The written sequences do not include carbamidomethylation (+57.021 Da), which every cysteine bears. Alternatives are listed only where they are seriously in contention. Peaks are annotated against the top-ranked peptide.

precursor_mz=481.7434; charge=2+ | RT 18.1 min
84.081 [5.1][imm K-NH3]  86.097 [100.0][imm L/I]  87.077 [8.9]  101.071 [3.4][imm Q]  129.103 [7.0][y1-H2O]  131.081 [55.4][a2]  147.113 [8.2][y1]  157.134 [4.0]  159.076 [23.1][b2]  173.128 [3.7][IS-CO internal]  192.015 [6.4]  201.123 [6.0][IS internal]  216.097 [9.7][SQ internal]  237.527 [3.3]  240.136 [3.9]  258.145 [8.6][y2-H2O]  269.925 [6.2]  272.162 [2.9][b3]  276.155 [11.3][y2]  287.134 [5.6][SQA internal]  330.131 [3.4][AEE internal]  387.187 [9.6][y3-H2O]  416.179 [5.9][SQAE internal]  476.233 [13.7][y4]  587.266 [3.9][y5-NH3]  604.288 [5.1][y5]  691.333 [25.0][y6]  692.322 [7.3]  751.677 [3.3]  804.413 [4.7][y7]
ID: SAISQAEEK
ID confidence: firm, 99%
Theoretical neutral mass: 961.4716 Da
Backbone bonds with an ion: 6 of 8
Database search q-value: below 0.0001
From protein: Cell division protein FtsA (ftsA, A0A0H2UR24)
Taxon: Streptococcus pneumoniae
Stretches of unproven order: S1-A2, A6-E7

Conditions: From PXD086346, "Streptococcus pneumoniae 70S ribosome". Sample species: Streptococcus pneumoniae TIGR4. Sample conditions: strain: TIGR4; material: purified 70S ribosome; extract: in-gel trypsin digest, three gel slices. Digest: trypsin. Instrument = Q Exactive HF.